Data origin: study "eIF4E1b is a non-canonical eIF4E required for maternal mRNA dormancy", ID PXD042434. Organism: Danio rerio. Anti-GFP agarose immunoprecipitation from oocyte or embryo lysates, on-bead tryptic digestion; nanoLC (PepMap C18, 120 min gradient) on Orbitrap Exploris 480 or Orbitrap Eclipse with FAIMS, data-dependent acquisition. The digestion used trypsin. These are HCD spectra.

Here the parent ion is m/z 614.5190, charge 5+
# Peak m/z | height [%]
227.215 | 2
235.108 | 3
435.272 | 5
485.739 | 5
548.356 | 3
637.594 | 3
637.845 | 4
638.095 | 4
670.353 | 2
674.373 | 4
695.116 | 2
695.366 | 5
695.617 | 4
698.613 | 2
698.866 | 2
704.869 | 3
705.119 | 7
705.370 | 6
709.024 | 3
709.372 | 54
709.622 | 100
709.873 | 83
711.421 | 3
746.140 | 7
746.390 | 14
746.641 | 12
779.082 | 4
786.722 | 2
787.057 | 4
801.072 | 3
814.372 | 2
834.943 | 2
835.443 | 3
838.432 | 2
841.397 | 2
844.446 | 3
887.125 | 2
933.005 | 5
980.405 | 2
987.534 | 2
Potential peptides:
#1 SFGTEGRPTDRPVPARDEIFEYIIFR, 0.90
Modified residues: none
Chemical formula: C139H210N38O41
Mass error: +2.3 ppm
Explained intensity: 13%
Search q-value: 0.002
Protein: Zgc:55673 protein (lsm14b, A8E580)
Precursor neutral mass: 3067.559 Da
Ions assigned:
435.27 y3
548.36 y4
711.42 y5
987.53 y7
834.94 y13(2+)
933.01 y15(2+)
674.37 y16(3+)
746.39 y18(3+)
235.11 b2
786.72 b21(3+)
787.06 b21(3+) M+1
835.44 y13(2+) M+1